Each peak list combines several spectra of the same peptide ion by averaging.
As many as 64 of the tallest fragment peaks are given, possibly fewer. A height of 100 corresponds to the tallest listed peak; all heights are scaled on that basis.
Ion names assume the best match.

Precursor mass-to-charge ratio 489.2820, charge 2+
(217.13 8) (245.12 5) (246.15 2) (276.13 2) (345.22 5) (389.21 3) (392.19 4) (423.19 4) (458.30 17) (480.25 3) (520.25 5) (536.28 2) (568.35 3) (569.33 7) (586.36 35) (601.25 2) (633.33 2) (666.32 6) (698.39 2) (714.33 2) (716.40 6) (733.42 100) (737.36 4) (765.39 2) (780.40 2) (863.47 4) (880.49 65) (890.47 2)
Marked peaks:
246.15	y2
345.22	y3
458.30	y4
586.36	y5
733.42	y6
880.49	y7
245.12	b2
392.19	b3
520.25	b4
633.33	b5
569.33	y5-NH3
716.40	y6-NH3
863.47	y7-NH3
217.13	a2
276.13	int. FQ
389.21	int. FQL
423.19	int. FFQ
536.28	int. FFQL
Top hit: PFFQLVAR
ID confidence: confident, 99%
PTMs: none
Elemental formula: C48H72N12O10
Theoretical neutral mass: 976.5494 Da
Explained intensity: 90%
Bonds covered: 6 of 7
Order not shown by the fragments: A7-R8

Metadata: Organism(s): Zea mays. Fragmentation type: CID.